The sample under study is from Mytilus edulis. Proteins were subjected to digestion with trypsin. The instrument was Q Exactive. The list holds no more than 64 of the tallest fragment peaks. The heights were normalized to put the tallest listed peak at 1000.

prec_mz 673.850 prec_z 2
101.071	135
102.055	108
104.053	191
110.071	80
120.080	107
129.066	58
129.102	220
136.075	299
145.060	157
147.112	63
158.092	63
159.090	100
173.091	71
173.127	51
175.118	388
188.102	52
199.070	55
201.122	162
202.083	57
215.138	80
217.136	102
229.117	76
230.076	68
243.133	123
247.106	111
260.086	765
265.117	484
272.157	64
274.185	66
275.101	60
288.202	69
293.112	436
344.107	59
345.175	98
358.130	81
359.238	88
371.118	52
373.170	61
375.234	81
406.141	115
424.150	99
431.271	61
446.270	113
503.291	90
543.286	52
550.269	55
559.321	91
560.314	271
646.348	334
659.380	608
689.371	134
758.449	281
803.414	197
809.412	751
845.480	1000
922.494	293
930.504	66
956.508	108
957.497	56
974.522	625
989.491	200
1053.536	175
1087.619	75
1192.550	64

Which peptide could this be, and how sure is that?
1. SGDLESVVNGTIR | very strong, 99%

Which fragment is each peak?
* 102.055 = Imm-E
* 145.060 = b2+
* 158.092 = y1-NH3+
* 175.118 = y1+
* 201.122 = internal-DL-CO
* 215.138 = internal-TI
* 229.117 = internal-DL
* 243.133 = internal-LE
* 260.086 = b3+
* 272.157 = internal-GTI
* 288.202 = y2+
* 345.175 = a4+
* 373.170 = b4+
* 446.270 = y4+
* 543.286 = y5-NH3+
* 560.314 = y5+
* 659.380 = y6+
* 758.449 = y7+
* 845.480 = y8+
* 956.508 = y9-H2O+
* 957.497 = y9-NH3+
* 974.522 = y9+

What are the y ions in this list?
y1, y2, y4, y5, y6, y7, y8 and y9.

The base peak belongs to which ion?
At m/z 845.480 the ion is y8+, which denotes the last 8 residues (SVVNGTIR), charge 1+.

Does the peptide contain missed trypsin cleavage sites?
No missed sites.